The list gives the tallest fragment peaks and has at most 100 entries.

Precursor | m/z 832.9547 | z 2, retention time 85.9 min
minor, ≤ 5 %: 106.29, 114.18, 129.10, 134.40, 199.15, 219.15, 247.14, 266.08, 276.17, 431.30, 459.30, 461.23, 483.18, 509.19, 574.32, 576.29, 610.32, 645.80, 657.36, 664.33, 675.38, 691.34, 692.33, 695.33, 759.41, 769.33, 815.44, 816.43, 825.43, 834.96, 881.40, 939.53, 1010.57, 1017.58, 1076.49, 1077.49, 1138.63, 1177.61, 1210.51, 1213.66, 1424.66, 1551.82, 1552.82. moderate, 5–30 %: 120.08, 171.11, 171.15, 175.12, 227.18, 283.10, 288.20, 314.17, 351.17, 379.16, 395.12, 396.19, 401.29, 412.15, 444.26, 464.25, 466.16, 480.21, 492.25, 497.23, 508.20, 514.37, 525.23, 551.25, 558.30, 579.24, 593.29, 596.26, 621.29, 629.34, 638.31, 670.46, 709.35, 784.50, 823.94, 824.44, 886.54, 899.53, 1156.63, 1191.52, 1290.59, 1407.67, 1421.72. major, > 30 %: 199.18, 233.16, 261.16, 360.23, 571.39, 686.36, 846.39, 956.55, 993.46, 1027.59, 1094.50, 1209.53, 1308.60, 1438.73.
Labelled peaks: 175.12 y1, 288.20 y2, 401.29 y3, 514.37 y4, 571.39 y5, 670.46 y6, 784.50 y7, 899.53 y8, 956.55 y9, 1027.59 y10, 1156.63 y11, 1213.66 y12, 1438.73 y14, 1551.82 y15, 227.18 b2, 638.31 b6, 709.35 b7, 881.40 b9, 1094.50 b11, 939.53 y9-NH3, 1010.57 y10-NH3, 1138.63 y11-H2O, 492.25 b5-NH3, 621.29 b6-NH3, 691.34 b7-H2O, 692.33 b7-NH3, 1077.49 b11-NH3, 199.18 a2, 610.32 a6, 823.94 precursor-H2O^2+, 824.44 precursor-NH3^2+, 171.11 GL internal, 283.10 D[Dehydrated]QG internal, 396.19 LD[Dehydrated]QG internal, 412.15 D[Dehydrated]QGE internal, 1552.82 y15 isotope
Call: LLD[Dehydrated]QGEAGDNVGLLLR - good, 85%
Modified residues: dehydration on D3; Chemical formula: C72H121N21O24; Calculated mass: 1663.8893 Da; Bond coverage: 14 of 15

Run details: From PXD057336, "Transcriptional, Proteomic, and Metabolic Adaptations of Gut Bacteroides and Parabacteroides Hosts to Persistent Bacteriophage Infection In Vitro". Digestion enzyme: trypsin. Fragmentation by HCD; spectra measured on Orbitrap Exploris 480.